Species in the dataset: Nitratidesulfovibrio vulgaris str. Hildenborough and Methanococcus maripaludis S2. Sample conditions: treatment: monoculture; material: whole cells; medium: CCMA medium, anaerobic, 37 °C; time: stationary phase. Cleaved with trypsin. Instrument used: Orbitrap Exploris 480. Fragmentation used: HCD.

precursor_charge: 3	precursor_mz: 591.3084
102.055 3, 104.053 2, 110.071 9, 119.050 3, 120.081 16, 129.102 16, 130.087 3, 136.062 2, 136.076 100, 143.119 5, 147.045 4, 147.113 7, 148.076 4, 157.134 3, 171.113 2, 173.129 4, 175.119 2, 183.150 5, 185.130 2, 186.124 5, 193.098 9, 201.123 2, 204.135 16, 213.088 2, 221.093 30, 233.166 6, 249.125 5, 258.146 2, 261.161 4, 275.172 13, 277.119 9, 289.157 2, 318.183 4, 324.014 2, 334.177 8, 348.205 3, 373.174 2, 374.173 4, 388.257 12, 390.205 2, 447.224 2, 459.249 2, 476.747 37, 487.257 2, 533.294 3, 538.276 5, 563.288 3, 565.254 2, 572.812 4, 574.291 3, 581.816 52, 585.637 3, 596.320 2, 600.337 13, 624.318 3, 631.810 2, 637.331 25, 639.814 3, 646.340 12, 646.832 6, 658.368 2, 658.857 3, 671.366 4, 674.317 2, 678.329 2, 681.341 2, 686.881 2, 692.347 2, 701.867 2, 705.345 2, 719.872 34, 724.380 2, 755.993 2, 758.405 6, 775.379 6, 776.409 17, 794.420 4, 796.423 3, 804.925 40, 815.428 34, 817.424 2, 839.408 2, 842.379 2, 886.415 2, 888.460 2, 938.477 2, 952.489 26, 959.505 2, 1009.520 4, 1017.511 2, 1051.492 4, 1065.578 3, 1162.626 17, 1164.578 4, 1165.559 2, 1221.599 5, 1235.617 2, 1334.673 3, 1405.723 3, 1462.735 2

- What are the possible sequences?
  YGLFEPIHGSAPDIAGK, 99%

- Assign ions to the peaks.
    102.055 imm(E)
  110.071 imm(H)
  120.081 imm(F)
  129.102 y1-H2O
  130.087 y1-NH3
  136.076 imm(Y)
  143.119 int GL-CO
  147.113 y1
  157.134 int IA-CO
  171.113 int GL
  185.130 int IA
  186.124 y2-H2O
  193.098 a2
  204.135 y2
  213.088 int PD
  221.093 b2
  233.166 int LF-CO
  249.125 int FE-CO
  258.146 y3-NH3
  261.161 int LF
  275.172 y3
  277.119 int FE
  318.183 int GLF
  334.177 b3
  348.205 int PIH
  374.173 int FEP
  388.257 y4
  390.205 int LFE
  447.224 int GLFE
  476.747 y10++
  487.257 int LFEP
  533.294 y11++
  572.812 y12-H2O++
  581.816 y12++
  585.637 p-NH3+++
  600.337 y6
  637.331 y13-H2O++
  646.340 y13++
  719.872 y14++
  758.405 y8
  776.409 y15++
  804.925 y16++
  815.428 y9
  952.489 y10
  1065.578 y11
  1162.626 y12

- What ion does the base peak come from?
  You are looking at imm(Y) at m/z 136.076, which corresponds to the immonium ion of tyrosine.

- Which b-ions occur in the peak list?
  b2 and b3.